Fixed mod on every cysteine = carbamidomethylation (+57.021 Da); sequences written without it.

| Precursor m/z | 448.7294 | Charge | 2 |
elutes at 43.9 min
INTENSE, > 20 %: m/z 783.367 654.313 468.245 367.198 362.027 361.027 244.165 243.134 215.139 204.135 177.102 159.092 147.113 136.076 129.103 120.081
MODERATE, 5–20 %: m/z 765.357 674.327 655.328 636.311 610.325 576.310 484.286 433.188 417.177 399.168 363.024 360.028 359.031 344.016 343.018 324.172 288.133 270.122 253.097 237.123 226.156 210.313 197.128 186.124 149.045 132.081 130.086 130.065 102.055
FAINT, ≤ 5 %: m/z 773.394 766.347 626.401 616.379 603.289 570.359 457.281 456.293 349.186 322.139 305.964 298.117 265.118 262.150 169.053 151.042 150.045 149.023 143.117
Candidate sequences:
* IEWTYGK | 99%
Calculated mass: 895.4440 Da | Precursor mass error: +0.3 ppm | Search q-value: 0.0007 | Protein match: Lipoate-protein ligase (CD630_00460, Q18CC7) | Location: 233-239 | Organism: Clostridioides difficile | Residues whose order the peaks leave open: none
Peaks accounted for: 215.139 a2, 367.198 y3, 204.135 y2, 468.245 y4, 783.367 y6, 129.103 y1-18, 159.092 immonium W, 243.134 b2, 147.113 y1, 136.076 immonium Y, 270.122 int. WT-18, 130.086 y1-17, 765.357 y6-18, 399.168 int. EWT-18, 102.055 immonium E, 186.124 y2-18, 288.133 int. WT, 237.123 int. TY-28, 636.311 y5-18, 417.177 int. EWT, 766.347 y6-17, 265.118 int. TY, 349.186 y3-18, 322.139 int. TYG

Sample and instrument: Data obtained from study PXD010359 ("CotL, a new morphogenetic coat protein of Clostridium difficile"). organism=Clostridioides difficile 630. Sample conditions: strain: 630; material: spores; extract: total spore proteins, urea 8 M. Digested with trypsin. Fragment spectra were generated by HCD and measured on Q Exactive HF.